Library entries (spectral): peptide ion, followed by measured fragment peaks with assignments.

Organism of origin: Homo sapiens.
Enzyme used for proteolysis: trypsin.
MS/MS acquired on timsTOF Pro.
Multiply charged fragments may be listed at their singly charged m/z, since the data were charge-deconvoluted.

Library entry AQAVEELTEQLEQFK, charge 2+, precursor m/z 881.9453
271.136 , 135 = b3
294.179 , 83 = y2
370.209 , 157 = b4
404.229 , 181 = y3-H2O
422.244 , 219 = y3
428.218 , 138
438.265 , 141
439.200 , 94
453.232 , 95
468.621 , 107
471.244 , 148 = int(VEEL)
481.235 , 105 = b5-H2O
492.245 , 89
499.249 , 199 = b5
511.228 , 81
518.259 , 165 = int(LEQF)
520.285 , 85
551.281 , 272 = y4
583.272 , 110
600.302 , 185 = a6
602.349 , 94
618.288 , 113
628.293 , 564 = b6
643.320 , 174
664.365 , 412 = y5
696.353 , 158
697.853 , 162
711.329 , 167
713.379 , 120 = a7
715.391 , 108
741.373 , 116 = b7
742.374 , 121
774.380 , 90
792.426 , 441 = y6
800.700 , 134
824.416 , 115 = b8-H2O
840.364 , 130
842.432 , 320 = b8
872.955 , 146 = p-H2O++
884.106 , 103
886.344 , 96
899.421 , 200
921.473 , 397 = y7
935.356 , 110
955.466 , 92
966.677 , 116
971.480 , 128 = b9
997.093 , 132
1008.514 , 118
1022.523 , 1000 = y8
1025.281 , 96
1099.515 , 94 = b10
1107.599 , 186
1135.596 , 210 = y9
1162.565 , 181
1196.537 , 109
1247.571 , 96
1264.635 , 154 = y10
1393.687 , 327 = y11
1564.814 , 88
1595.778 , 124
1685.830 , 157
1727.864 , 186
1763.880 , 439
Confidence: 0.99

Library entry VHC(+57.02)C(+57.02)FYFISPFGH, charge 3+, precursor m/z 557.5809
352.140 , 87
360.167 , 92 = y3
382.180 , 80
390.185 , 61
407.202 , 71
411.205 , 80
421.176 , 125
434.168 , 94 = b6++
440.213 , 54
457.220 , 810 = y4
468.141 , 175 = int(C(+57.02)C(+57.02)F)
486.159 , 49
486.211 , 69
507.701 , 61 = b7++
529.207 , 54
544.251 , 1000 = y5
552.294 , 63
559.188 , 59
605.193 , 104 = int(HC(+57.02)C(+57.02)F)
613.259 , 24
633.191 , 36
635.188 , 53
641.830 , 56
657.338 , 317 = y6
668.314 , 67
676.270 , 66 = a5
678.289 , 65
679.302 , 71
687.905 , 121
704.263 , 233 = b5
717.290 , 118
717.322 , 96
742.391 , 95
770.261 , 61
797.268 , 53
804.405 , 57 = y7
805.402 , 117
807.119 , 16
839.348 , 59
840.321 , 60
867.340 , 267 = b6
868.335 , 801
896.327 , 82
952.498 , 103
955.349 , 26
968.456 , 44
968.497 , 41
988.408 , 49
1014.402 , 385 = b7
1017.403 , 103
1215.528 , 33
Confidence: 0.99

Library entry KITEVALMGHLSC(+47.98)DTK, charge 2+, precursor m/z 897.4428
248.155 , 44
324.227 , 23
330.092 , 17
338.177 , 19
348.191 , 18
355.228 , 22
366.121 , 21
417.218 , 17
441.220 , 16
444.575 , 20
514.186 , 29 = y4
515.295 , 17
522.226 , 18
537.338 , 25
543.348 , 20 = a5
544.356 , 24
558.761 , 19
571.344 , 115 = b5
584.267 , 23
589.256 , 18
601.208 , 73 = y5
602.226 , 21
614.387 , 43 = a6
624.365 , 17 = b6-H2O
642.382 , 19 = b6
643.394 , 25
676.171 , 19
714.302 , 80 = y6
720.872 , 42
735.376 , 23
752.820 , 19
755.467 , 71 = b7
756.395 , 17
769.357 , 26
805.883 , 22
809.370 , 35
810.505 , 25
830.820 , 18
833.396 , 22 = y15++
834.382 , 23
851.352 , 36 = y7
886.508 , 62 = b8
888.457 , 22
899.384 , 23
908.387 , 97 = y8
944.519 , 30
979.389 , 21
1017.584 , 18
1021.408 , 23 = y9-H2O
1039.425 , 28 = y9
1047.539 , 19
1152.504 , 34 = y10
1161.511 , 20
1223.523 , 26 = y11
1225.553 , 73
1280.694 , 17 = b12
1324.605 , 25
1328.606 , 26
1418.583 , 18
1431.693 , 24 = b13
1550.776 , 17
1776.875 , 74
1793.879 , 1000 = p
1797.899 , 72
Confidence: 0.90